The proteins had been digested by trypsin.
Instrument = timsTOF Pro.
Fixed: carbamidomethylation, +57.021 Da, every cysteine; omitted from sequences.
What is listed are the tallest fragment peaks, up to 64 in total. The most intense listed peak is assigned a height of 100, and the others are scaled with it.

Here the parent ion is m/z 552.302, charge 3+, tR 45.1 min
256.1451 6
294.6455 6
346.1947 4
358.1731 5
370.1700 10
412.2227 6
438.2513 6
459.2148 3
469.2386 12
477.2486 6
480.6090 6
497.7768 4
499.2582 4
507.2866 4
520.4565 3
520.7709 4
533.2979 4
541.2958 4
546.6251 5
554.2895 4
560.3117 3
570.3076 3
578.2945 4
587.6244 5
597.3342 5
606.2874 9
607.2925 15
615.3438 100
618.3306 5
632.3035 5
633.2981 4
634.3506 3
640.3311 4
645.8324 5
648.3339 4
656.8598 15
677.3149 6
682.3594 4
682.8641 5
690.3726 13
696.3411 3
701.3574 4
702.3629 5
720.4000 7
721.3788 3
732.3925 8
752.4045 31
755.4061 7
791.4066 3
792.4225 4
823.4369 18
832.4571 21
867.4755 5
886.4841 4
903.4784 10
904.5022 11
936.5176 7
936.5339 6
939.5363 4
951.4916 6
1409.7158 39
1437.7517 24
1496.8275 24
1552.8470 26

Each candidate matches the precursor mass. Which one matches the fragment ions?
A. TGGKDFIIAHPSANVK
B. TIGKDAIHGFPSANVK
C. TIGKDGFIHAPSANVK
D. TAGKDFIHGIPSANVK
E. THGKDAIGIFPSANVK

Best fit: A
Looking at matched b and y ions, we get 14 for A, 4 for B, 8 for C, 4 for D and 5 for E.

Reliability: 0.99
Interpreted peaks: 294.6455 -> b6-18^2, 358.1731 -> int. GGKD, 370.1700 -> int. PSAN, 412.2227 -> y8^2, 459.2148 -> b5, 469.2386 -> int. PSANV, 520.7709 -> b10^2, 546.6251 -> p-17^3, 560.3117 -> b11-18^2, 578.2945 -> a6, 597.3342 -> y6-18, 606.2874 -> b6, 615.3438 -> y6, 648.3339 -> b13^2, 701.3574 -> b7-18, 720.4000 -> y13^2, 752.4045 -> y7, 823.4369 -> y8, 832.4571 -> b8, 886.4841 -> b9-17, 903.4784 -> b9, 936.5339 -> y9, 1409.7158 -> b14, 1496.8275 -> y14